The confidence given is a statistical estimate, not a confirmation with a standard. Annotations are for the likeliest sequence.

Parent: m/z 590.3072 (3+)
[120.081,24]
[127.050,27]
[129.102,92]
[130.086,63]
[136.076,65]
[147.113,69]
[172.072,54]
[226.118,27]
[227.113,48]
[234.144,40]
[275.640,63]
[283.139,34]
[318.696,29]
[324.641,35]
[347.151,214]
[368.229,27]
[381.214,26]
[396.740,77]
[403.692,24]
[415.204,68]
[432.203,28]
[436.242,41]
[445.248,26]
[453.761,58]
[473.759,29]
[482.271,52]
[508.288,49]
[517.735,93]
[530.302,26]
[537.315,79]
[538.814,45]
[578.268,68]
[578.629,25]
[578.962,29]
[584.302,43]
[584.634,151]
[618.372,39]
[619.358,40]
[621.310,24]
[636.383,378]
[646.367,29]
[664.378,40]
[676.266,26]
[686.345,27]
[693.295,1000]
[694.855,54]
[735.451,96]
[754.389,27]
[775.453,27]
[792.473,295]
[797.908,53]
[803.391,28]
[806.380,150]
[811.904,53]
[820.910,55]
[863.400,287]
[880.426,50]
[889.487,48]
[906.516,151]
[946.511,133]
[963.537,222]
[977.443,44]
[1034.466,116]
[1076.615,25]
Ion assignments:
147.113: y1 +K
234.144: y2 +S
381.214: y3 +F
537.315: y4 +R
636.383: y5 +V
318.696: y5^2
735.451: y6 +V
368.229: y6^2
792.473: y7 +G
396.740: y7^2
906.516: y8 +N
453.761: y8^2
963.537: y9 +G
482.271: y9^2
1076.615: y10 +L
538.814: y10^2
415.204: b3 +[Carbamidomethyl]-SRN
578.268: b4 +Y
693.295: b5 +D
347.151: b5^2
806.380: b6 +L
403.692: b6^2
863.400: b7 +G
432.203: b7^2
977.443: b8 +N
1034.466: b9 +G
517.735: b9^2
694.855: b12^2 +VVR
811.904: b14^2 +FS
129.102: y1-18
130.086: y1-17
618.372: y5-18
619.358: y5-17
775.453: y7-17
889.487: y8-17
445.248: y8-17^2
946.511: y9-17
473.759: y9-17^2
530.302: y10-17^2
676.266: b5-17
686.345: b12-17^2
803.391: b14-17^2
584.302: prec-18^3
584.634: prec-17^3
172.072: int. GN
120.081: Imm-F
136.076: Imm-Y
Candidate: [Carbamidomethyl]-SRNYDLGNGVVRFSK
Chance of being right: 0.70

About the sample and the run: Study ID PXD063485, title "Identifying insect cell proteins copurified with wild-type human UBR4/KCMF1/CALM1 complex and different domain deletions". The sample was taken from Trichoplusia ni. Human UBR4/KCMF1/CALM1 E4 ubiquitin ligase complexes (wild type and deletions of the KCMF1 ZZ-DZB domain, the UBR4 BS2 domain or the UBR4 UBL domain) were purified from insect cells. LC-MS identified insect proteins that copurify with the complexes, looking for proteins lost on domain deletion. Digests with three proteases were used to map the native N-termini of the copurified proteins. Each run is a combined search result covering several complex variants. Experimental condition: strain: High Five cells; material: purified recombinant human UBR4/KCMF1/CALM1 complex with copurified insect proteins; extract: HisTrap affinity and size-exclusion purification. For digestion, trypsin was used. Instrument = Orbitrap Exploris 480; fragmentation = HCD.